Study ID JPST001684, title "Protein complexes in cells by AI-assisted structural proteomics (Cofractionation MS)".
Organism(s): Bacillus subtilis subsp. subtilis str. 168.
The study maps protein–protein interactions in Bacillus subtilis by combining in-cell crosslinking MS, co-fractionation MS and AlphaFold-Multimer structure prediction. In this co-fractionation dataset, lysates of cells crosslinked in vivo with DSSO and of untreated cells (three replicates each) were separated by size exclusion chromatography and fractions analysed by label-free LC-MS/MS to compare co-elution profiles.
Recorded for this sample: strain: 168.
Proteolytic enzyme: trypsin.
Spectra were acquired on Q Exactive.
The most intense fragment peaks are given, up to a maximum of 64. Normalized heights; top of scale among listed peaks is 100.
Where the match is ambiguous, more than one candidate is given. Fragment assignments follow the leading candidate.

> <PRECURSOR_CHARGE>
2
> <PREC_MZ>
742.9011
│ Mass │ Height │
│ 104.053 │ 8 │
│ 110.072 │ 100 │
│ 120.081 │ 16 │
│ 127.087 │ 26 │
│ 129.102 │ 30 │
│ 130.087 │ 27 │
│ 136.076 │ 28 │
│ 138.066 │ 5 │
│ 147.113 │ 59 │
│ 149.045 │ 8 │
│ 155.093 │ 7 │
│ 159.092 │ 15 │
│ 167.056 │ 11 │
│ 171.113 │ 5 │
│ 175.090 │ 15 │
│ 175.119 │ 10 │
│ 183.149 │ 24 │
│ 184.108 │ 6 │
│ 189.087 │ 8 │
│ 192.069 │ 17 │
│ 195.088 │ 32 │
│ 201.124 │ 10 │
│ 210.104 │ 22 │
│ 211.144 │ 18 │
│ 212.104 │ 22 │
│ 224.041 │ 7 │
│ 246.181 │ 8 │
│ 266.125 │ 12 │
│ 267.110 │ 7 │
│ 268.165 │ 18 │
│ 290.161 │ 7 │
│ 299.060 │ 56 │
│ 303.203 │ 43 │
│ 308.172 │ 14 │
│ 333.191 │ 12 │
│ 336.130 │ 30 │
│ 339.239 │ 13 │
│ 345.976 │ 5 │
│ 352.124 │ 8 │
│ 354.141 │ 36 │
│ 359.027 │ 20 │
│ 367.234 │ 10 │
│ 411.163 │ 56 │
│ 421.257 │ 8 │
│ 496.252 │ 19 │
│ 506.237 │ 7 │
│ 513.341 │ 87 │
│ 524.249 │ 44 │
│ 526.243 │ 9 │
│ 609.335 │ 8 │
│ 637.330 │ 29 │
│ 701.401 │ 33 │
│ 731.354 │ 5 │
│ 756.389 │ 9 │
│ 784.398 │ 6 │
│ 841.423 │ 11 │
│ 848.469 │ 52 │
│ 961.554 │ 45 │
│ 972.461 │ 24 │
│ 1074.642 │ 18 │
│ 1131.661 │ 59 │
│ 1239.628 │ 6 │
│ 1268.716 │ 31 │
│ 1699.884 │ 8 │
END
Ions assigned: 110.072 = immonium H, 513.341 = y5, 1131.661 = y11, 147.113 = y1, 411.163 = b4, 848.469 = y8, 961.554 = y9, 524.249 = b5, 303.203 = y3, 354.141 = b3, 701.401 = y7, 195.088 = int. HG, 1268.716 = y12, 336.130 = b3-H2O, 129.102 = y1-H2O, 637.330 = b6, 130.087 = y1-NH3, 972.461 = b9, 183.149 = int. PI-CO, 496.252 = a5, 211.144 = int. PI, 268.165 = int. PIG, 1074.642 = y10, 120.081 = immonium F, 308.172 = int. HGL, 841.423 = b8, 367.234 = int. PIGV, 104.053 = immonium M, 246.181 = y2, 421.257 = int. HGLL, 609.335 = a6, 189.087 = a2, 506.237 = b5-H2O, 267.110 = int. EH, 784.398 = b7, 1239.628 = b12, 171.113 = int. GL
Best hit: SEHGLLFGMPIGVK (0.99)
Mods: none
Calculated mass: 1483.7857 Da
Matched intensity: 74%
Bonds covered: 11 of 13
Protein: Glutamyl-tRNA(Gln) amidotransferase subunit A (gatA, O06491)
Organism: Bacillus subtilis
Neutral mass: 1483.788 Da
Stretches of unproven order: S1-E2, P10-I11